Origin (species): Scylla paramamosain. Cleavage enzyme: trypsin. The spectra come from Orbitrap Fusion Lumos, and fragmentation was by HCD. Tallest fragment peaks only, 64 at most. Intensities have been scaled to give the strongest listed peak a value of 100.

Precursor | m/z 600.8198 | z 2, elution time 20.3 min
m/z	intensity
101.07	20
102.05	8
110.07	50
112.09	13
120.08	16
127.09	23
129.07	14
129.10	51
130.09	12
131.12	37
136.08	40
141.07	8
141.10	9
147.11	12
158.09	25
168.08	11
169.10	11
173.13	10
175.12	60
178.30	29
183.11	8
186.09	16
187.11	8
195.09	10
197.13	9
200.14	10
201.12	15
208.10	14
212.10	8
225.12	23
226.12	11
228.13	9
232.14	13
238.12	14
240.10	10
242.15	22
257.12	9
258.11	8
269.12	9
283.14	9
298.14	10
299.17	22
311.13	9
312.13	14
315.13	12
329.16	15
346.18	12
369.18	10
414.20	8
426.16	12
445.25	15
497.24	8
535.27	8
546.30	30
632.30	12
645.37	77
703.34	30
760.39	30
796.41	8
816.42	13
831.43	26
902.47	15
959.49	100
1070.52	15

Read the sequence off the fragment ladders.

The neutral mass of the precursor (m/z 600.8198, 2+) is 1199.625 Da.

y ladder (C-terminus first), start = water + proton (19.018):
y1 175.12: +156.10 = R
y2 232.14: +57.02 = G
y3 346.18: +114.04 = N
y4 445.25: +99.07 = V
y5 546.30: +101.05 = T
y6 645.37: +99.07 = V
y7 760.39: +115.02 = D
y8 831.43: +71.04 = A
y9 902.47: +71.04 = A
y10 959.49: +57.02 = G
Last y ion to MH+: 241.14 = a gap, perhaps L/I + Q

b ladder from the N-terminus, baseline proton = 1.007:
b2 242.15: +241.14 = a gap, perhaps L/I + Q
b3 299.17: +57.02 = G

What the steps support is <gap 241.14>GAADVTVNGR; they leave the rest open.

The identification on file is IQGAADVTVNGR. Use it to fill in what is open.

241.14 = IQ (calculated 241.143)
Total: 1199.626 Da calculated, 1199.625 Da from the precursor.

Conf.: confident
Ion assignments: {"101.07": "imm Q", "112.09": "imm R-NH3", "129.07": "int(GA)", "158.09": "y(1)-NH3", "173.13": "int(VT-CO)", "175.12": "y(1)", "183.11": "int(VT-H2O)", "186.09": "int(QG)", "201.12": "int(VT)", "225.12": "b(2)-NH3", "232.14": "y(2)", "242.15": "b(2)", "257.12": "int(QGA)", "258.11": "int(AAD)", "299.17": "b(3)", "315.13": "int(GAAD)", "329.16": "y(3)-NH3", "346.18": "y(3)", "445.25": "y(4)", "535.27": "y(11)-H2O^2+", "546.30": "y(5)", "645.37": "y(6)", "760.39": "y(7)", "831.43": "y(8)", "902.47": "y(9)", "959.49": "y(10)", "1070.52": "y(11)-NH3"}